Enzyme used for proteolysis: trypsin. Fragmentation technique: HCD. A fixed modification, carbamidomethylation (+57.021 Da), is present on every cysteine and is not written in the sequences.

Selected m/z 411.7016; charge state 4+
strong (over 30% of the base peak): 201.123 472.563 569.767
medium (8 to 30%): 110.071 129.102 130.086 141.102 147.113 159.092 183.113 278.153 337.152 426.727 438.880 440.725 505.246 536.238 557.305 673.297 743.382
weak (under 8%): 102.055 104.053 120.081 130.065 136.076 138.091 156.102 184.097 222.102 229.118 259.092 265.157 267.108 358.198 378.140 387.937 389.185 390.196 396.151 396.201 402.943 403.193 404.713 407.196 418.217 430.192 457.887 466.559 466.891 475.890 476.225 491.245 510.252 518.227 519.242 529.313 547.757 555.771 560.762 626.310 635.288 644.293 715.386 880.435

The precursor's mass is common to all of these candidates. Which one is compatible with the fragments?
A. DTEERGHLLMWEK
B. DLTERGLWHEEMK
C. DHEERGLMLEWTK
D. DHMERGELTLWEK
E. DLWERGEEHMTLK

Answer: B, DLTERGLWHEEMK. A count of matched b and y ions gives 2 for A, 11 for B, 2 for C, 2 for D and 4 for E.

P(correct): 0.99
Peak identities: y1 (147.113), y2 (278.153), y3 (407.196), y4 (536.238), y5 (673.297), y5 2+ (337.152), y6 2+ (430.192), y10 3+ (438.880), y11 3+ (472.563), y12 3+ (510.252), b2 (229.118), y1-H2O (129.102), y1-NH3 (130.086), y3-H2O (389.185), y4-H2O (518.227), a2 (201.123), EE internal (259.092), HE internal (267.108), HEE-H2O internal (378.140), HEE internal (396.151), Imm-E (102.055), Imm-M (104.053), Imm-H (110.071), Imm-W (159.092)